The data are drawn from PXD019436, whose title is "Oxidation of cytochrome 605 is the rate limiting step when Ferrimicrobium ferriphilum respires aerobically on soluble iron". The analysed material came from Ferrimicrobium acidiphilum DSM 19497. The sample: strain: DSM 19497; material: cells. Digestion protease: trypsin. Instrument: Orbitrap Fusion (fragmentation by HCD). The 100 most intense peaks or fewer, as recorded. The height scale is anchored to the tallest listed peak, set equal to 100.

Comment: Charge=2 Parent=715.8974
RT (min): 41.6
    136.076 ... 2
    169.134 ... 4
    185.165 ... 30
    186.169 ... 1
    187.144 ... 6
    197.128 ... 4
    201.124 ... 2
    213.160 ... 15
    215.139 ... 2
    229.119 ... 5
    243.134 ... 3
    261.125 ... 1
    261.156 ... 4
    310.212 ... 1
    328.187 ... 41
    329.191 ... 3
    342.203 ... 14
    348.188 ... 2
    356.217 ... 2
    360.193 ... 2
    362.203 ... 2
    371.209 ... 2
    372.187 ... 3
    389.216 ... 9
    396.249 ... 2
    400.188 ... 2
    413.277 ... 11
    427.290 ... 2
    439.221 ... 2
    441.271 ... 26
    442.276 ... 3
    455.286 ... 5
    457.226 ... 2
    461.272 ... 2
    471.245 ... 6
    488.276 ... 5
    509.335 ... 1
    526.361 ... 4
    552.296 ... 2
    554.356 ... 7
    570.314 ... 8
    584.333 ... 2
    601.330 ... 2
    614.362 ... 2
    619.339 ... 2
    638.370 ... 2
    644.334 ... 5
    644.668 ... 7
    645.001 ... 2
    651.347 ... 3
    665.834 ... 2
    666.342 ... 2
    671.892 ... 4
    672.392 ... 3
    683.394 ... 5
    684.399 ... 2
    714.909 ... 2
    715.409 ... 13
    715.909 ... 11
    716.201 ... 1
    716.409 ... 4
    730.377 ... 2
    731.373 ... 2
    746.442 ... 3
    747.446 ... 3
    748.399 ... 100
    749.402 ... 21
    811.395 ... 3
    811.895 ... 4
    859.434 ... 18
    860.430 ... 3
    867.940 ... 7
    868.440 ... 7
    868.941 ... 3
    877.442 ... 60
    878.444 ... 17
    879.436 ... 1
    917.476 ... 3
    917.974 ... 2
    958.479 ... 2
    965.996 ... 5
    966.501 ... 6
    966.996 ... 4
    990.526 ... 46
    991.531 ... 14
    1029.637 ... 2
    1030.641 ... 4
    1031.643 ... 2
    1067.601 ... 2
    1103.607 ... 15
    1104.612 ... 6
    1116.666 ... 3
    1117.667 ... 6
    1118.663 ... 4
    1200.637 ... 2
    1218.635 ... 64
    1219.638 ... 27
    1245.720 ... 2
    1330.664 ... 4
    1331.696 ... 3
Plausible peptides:
* VIDLLEPYVQGGK - 99%
Modifications: none | Molecular formula: C66H107N15O20 | Monoisotopic mass: 1429.7817 Da | Error: -1.0 ppm | Matched intensity: 75% | From protein: ATP synthase subunit beta (atpD1, A0A0D8FYN2) | Protein positions: 152-164 | Taxon: Ferrimicrobium acidiphilum | Residues the ladder does not order: V1-I2, Y8-V9, G11-K13
Identified fragments: 136.076: Imm-Y, 185.165: a2, 186.169: a2 iso1, 201.124: internal ID-CO, 213.160: b2, 215.139: internal LE-CO, 229.119: internal ID, 243.134: internal LE, 261.125: internal PY, 261.156: y3, 328.187: b3, 329.191: b3 iso1, 342.203: internal IDL, 356.217: internal LLE, 360.193: internal PYV, 372.187: y4-NH3, 389.216: y4, 413.277: a4, 439.221: y8++, 441.271: b4, 442.276: b4 iso1, 455.286: internal IDLL, 471.245: internal DLLE, 526.361: a5, 554.356: b5, 651.347: y6, 683.394: b6, 684.399: b6 iso1, 748.399: y7, 749.402: y7 iso1, 859.434: y8-H2O, 860.430: y8-H2O iso1, 877.442: y8, 878.444: y8 iso1, 990.526: y9, 991.531: y9 iso1, 1103.607: y10, 1104.612: y10 iso1, 1200.637: y11-H2O, 1218.635: y11, 1219.638: y11 iso1
Probable second peptide in the scan: SPQSGLLTALVGSAK, charge 2, m/z 714.91; its peaks: 362.203: y4, 461.272: y5, 746.442: y8, 1029.637: y11, 1116.666: y12